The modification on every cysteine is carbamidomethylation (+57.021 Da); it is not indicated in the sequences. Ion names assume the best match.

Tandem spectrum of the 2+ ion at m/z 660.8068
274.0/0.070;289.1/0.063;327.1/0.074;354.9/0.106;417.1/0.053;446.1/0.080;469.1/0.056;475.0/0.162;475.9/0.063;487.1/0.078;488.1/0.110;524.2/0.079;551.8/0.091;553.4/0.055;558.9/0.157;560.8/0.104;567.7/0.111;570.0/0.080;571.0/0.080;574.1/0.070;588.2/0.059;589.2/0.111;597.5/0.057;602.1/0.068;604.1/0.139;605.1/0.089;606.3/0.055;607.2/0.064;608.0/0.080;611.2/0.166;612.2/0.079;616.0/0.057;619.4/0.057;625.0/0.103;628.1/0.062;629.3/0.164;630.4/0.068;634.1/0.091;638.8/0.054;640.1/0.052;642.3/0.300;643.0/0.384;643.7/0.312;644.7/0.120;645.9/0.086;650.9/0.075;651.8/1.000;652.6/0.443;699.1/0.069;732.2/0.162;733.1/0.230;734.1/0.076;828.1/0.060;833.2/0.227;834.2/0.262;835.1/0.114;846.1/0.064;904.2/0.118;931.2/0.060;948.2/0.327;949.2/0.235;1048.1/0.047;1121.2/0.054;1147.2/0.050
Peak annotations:
289.1  y2+
475.0  y4+
604.1  y5+
733.1  y6+
834.2  y7+
948.2  y8+
524.2  y9++
567.7  y10++
625.0  y11++
274.0  b3+
487.1  b5+
588.2  b6+
846.1  b8+
931.2  y8-NH3+
354.9  b4-H2O+
469.1  b5-H2O+
570.0  b6-H2O+
699.1  b7-H2O+
828.1  b8-H2O+
651.8  prec-H2O++
475.9  y4+ isotope
734.1  y6+ isotope
835.1  y7+ isotope
949.2  y8+ isotope
Proposed peptide: ADSVNTEESVNR [very high, 99%]
Modified residues: none
Intensity explained: 44%
Backbone bonds with an ion: 9 of 11
Observed mass: 1319.599 Da
Residues whose order the peaks leave open: S9-V10, N11-R12

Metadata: Protein cleavage by trypsin. Fragment ions were generated by CID. The fragment scans are low resolution (about ±0.5 m/z).